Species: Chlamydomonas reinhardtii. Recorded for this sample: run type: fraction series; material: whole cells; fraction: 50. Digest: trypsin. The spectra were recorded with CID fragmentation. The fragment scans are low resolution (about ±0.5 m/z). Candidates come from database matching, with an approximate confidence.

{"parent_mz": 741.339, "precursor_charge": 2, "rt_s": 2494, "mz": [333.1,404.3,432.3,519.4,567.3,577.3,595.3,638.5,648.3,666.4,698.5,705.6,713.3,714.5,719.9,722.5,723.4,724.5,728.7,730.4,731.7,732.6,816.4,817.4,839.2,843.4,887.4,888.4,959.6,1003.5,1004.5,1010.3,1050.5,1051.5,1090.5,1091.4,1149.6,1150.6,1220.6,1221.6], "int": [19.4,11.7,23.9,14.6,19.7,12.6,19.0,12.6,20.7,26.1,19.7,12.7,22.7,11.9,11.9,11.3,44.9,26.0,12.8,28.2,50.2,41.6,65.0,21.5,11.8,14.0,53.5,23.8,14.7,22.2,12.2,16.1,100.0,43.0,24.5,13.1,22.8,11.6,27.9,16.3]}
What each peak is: 519.4 [y4], 648.3 [y5 +E], 816.4 [y7 +PA], 887.4 [y8 +A], 1050.5 [y9 +Y], 1220.6 [y11 +AV], 432.3 [b4], 595.3 [b5 +Y], 666.4 [b6 +A], 577.3 [b5-H2O], 404.3 [a4], 567.3 [a5], 333.1 [b3 or y3], 1149.6 [y10 or b10], 817.4 [y7 13C], 888.4 [y8 13C], 1051.5 [y9 13C], 1221.6 [y11 13C]
ID: TC[Carbamidomethyl]AVYAPAEWADK
Confidence in the match: 99%
Elemental formula: C66H96N16O21S; Theoretical neutral mass: 1480.6657 Da; Intensity explained: 55%; Backbone bonds with an ion: 6 of 12; From protein: 1,4-alpha-glucan branching enzyme (CHLRE_10g444700v5, A0A2K3DAR1); Taxon: Chlamydomonas reinhardtii; Precursor neutral mass: 1480.663 Da; Order taken from the database: T1-C2, A3-V4, P7-A8, W10-K13